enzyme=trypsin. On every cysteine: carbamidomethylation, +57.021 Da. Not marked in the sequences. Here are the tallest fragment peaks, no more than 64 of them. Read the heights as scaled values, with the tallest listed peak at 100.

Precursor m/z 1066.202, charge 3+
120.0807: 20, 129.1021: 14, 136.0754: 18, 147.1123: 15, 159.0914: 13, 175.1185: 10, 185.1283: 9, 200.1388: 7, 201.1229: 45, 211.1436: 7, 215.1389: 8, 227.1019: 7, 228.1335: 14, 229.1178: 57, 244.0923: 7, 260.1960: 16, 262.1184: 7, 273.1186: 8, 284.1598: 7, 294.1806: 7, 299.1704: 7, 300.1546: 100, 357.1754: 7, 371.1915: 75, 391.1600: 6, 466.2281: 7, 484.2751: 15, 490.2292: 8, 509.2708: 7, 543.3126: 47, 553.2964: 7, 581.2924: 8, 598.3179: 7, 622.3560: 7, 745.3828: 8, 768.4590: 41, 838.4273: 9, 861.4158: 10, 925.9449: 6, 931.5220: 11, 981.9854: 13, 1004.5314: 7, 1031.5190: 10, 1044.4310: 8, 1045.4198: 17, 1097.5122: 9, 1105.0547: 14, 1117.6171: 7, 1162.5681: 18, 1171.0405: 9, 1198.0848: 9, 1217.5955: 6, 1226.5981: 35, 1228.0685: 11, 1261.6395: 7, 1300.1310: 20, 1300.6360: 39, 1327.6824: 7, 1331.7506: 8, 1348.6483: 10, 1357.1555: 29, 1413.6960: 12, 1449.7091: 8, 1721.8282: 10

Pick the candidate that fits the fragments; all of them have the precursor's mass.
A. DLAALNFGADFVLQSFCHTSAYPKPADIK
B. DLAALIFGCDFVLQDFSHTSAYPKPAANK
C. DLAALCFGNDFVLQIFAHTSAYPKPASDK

Answer A: DLAALNFGADFVLQSFCHTSAYPKPADIK. Tally of matched b and y ions: 22 for A, 8 for B and 8 for C.

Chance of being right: 0.99
Interpreted peaks: 120.0807 = immonium F | 129.1021 = y1-H2O | 136.0754 = immonium Y | 147.1123 = y1 | 185.1283 = int LA | 200.1388 = int LN-CO | 201.1229 = a2 | 228.1335 = int LN | 229.1178 = b2 | 244.0923 = int GAD | 260.1960 = y2 | 262.1184 = int NF | 299.1704 = int ALN | 300.1546 = b3 | 371.1915 = b4 | 391.1600 = int FGAD | 484.2751 = b5 | 509.2708 = int PKPAD | 543.3126 = y5 | 581.2924 = b6-NH3 | 598.3179 = b6 | 622.3560 = int PKPADI | 745.3828 = b7 | 768.4590 = y7 | 861.4158 = y15++ | 931.5220 = y8 | 981.9854 = y17++ | 1031.5190 = y18++ | 1105.0547 = y19++ | 1162.5681 = y20++ | 1198.0848 = y21++ | 1226.5981 = y22++ | 1300.1310 = y23++ | 1300.6360 = y23++ isotope | 1348.6483 = y24-NH3++ | 1357.1555 = y24++ | 1413.6960 = y25++ | 1721.8282 = y15